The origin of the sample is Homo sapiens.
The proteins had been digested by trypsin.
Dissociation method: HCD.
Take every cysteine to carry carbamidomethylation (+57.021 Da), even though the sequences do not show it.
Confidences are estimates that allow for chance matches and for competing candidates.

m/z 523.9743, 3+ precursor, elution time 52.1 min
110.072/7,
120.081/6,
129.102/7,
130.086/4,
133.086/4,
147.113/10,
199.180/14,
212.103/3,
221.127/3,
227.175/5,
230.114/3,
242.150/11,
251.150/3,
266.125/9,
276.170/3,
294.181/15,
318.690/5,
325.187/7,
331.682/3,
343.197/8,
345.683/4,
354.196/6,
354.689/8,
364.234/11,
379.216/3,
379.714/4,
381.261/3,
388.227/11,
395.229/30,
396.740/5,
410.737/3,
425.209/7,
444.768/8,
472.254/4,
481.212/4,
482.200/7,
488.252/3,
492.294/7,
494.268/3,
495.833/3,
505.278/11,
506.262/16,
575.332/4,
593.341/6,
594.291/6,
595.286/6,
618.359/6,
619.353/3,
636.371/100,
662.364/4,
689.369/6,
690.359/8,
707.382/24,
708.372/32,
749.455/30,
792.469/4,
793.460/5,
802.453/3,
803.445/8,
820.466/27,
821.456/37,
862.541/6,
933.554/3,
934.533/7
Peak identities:
* 110.072 = Imm-H
* 120.081 = Imm-F
* 129.102 = y1-18
* 130.086 = y1-17
* 147.113 = y1
* 199.180 = a2
* 212.103 = internal QT-18
* 227.175 = b2
* 230.114 = internal QT
* 242.150 = internal LQ
* 251.150 = internal IH
* 266.125 = internal HQ
* 276.170 = y2-18
* 294.181 = y2
* 318.690 = y5^2
* 325.187 = internal LQT-18
* 343.197 = internal LQT
* 345.683 = b6-17^2
* 354.196 = b6^2
* 364.234 = b3
* 395.229 = y3
* 410.737 = b7^2
* 481.212 = internal HQTN
* 492.294 = b4
* 505.278 = y4-18
* 506.262 = y4-17
* 575.332 = b5-18
* 593.341 = b5
* 618.359 = y5-18
* 636.371 = y5
* 689.369 = b6-18
* 690.359 = b6-17
* 707.382 = b6
* 749.455 = y6
* 792.469 = a7
* 802.453 = b7-18
* 803.445 = b7-17
* 820.466 = b7
* 862.541 = y7
* 933.554 = b8
Assignment: LIHQTNLILQTFK at M+1 (0.90)
Formula: C73H121N19O19
Monoisotopic mass: 1567.9086 Da
Bonds covered: 10 of 12
Taxon: Homo sapiens
Neutral mass: 1568.901 Da (M+1 peak)